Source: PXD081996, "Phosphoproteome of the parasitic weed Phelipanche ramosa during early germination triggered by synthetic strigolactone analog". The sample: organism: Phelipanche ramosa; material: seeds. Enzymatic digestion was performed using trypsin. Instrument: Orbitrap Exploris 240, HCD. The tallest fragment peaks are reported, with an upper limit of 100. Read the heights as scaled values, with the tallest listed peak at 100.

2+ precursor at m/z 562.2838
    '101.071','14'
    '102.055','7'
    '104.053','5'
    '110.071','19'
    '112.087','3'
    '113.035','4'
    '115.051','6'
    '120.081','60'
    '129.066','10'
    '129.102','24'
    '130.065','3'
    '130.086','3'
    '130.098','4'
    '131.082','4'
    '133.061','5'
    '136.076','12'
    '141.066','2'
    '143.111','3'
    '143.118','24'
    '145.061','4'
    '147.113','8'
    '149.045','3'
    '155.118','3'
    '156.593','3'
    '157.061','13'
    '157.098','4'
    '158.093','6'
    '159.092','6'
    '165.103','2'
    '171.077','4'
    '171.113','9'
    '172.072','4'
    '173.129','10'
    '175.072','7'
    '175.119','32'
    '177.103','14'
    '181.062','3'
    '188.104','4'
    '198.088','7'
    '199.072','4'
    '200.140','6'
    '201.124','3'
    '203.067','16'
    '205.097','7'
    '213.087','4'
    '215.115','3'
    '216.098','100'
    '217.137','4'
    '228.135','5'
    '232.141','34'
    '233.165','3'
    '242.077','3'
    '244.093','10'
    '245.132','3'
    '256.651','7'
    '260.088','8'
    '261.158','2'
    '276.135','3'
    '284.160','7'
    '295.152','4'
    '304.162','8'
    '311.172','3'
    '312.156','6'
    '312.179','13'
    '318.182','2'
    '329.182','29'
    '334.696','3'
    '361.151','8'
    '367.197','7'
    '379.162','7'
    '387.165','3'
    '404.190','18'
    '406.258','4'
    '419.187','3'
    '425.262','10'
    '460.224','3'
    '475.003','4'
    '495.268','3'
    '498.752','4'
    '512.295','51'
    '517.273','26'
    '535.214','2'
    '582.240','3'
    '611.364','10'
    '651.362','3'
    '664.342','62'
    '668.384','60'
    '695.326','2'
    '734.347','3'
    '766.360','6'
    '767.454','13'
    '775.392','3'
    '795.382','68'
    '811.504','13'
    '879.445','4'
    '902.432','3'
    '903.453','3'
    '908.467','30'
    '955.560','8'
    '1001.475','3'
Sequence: TNIMFLGDGR, confident
Modifications: none | Molecular formula: C48H78N14O15S | Calculated mass: 1122.5492 Da | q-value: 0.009 | Precursor neutral mass: 1122.553 Da
Annotated peaks: y1 (175.119) | y2 (232.141) | y4 (404.190) | y5 (517.273) | y6 (664.342) | y7 (795.382) | y8 (908.467) | b2 (216.098) | b3 (329.182) | b4 (460.224) | y1-17 (158.093) | y2-17 (215.115) | y4-17 (387.165) | b2-18 (198.088) | b2-17 (199.072) | b3-18 (311.172) | b3-17 (312.156) | a2 (188.104) | int LG-28 (143.118) | int LG (171.113) | int NI-28 (200.140) | int IM-28 (217.137) | int NI (228.135) | int FL-28 (233.165) | int IM (245.132) | int FL (261.158) | int FLG (318.182) | immonium M (104.053) | immonium R-17 (112.087) | immonium F (120.081)